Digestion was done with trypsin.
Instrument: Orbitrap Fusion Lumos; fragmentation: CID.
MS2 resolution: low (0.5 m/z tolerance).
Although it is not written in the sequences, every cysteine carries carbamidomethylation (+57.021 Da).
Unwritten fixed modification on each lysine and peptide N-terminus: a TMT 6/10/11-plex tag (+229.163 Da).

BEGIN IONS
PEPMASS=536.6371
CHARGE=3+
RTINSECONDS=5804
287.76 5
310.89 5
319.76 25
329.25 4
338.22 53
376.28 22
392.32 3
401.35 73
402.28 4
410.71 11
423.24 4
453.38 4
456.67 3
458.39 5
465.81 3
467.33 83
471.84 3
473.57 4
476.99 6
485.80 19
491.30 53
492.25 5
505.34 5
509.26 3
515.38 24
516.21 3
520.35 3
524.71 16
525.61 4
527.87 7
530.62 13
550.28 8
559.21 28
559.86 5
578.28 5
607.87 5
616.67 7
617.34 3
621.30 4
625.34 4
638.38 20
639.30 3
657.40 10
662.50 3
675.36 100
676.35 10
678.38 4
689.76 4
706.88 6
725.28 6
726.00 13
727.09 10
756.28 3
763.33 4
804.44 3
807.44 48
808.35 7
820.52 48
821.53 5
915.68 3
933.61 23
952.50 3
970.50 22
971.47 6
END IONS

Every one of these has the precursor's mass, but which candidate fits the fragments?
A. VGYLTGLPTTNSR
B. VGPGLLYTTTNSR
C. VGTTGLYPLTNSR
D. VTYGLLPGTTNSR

The peptide is VGYLTGLPTTNSR (A).

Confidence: 0.99
Assigned peaks:
- 376.28: y3
- 578.28: y5
- 675.36: y6
- 338.22: y6²⁺
- 423.24: y8²⁺
- 329.25: b1
- 662.50: b4
- 820.52: b6
- 410.71: b6²⁺
- 933.61: b7
- 467.33: b7²⁺
- 657.40: y6-H2O
- 676.35: y6 isotope
- 821.53: b6 isotope